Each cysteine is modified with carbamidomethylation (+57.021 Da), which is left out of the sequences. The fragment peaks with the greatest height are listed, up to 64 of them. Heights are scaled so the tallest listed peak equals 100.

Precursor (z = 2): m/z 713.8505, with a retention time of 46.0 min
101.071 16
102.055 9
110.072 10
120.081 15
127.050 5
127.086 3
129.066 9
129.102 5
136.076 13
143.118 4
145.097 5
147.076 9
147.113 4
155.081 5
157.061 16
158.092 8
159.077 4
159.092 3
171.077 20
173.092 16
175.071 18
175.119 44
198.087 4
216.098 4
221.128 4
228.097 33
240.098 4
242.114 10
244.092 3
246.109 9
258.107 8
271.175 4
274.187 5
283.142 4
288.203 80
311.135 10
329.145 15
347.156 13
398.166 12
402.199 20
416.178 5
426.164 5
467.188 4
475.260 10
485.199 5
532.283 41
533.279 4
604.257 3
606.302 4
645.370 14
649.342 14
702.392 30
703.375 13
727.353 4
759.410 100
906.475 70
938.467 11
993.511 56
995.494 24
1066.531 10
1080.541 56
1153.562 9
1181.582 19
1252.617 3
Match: SSATSSFGGLGGGSVR, probability 0.99
Formula: C58H95N19O23 | Error: +1.1 ppm | Bonds covered: 12 of 15 | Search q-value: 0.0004 | Protein match: Keratin, type I cytoskeletal 19 (KRT19, P08727) | Protein positions: 9-24 | Organism: Homo sapiens
Identified fragments: y9 (759.410), y10 (906.475), y11 (993.511), y12 (1080.541), y1 (175.119), y6 (532.283), b3-H2O (228.097), y8 (702.392), y13 (1181.582), b2 (175.071), b2-H2O (157.061), int(AT) (173.092), imm F (120.081), b4-H2O (329.145), y7 (645.370), b4 (347.156), y5 (475.260), a2 (147.076), b3 (246.109), y1-NH3 (158.092), y2 (274.187), int(AT-CO) (145.097), int(AT-H2O) (155.081), b5-H2O (416.178), int(SA) (159.077), y14 (1252.617)

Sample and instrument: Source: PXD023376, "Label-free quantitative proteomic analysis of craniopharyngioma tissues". The sample derives from Homo sapiens. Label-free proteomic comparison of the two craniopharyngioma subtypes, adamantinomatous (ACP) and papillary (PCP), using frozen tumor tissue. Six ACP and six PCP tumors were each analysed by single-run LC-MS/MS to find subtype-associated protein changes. Conditions of this sample: material: tumor tissue; clinical group: adamantinomatous craniopharyngioma. Peptides were generated by digestion with trypsin. Mass spectrometer: Q Exactive Plus. Fragmentation method: HCD.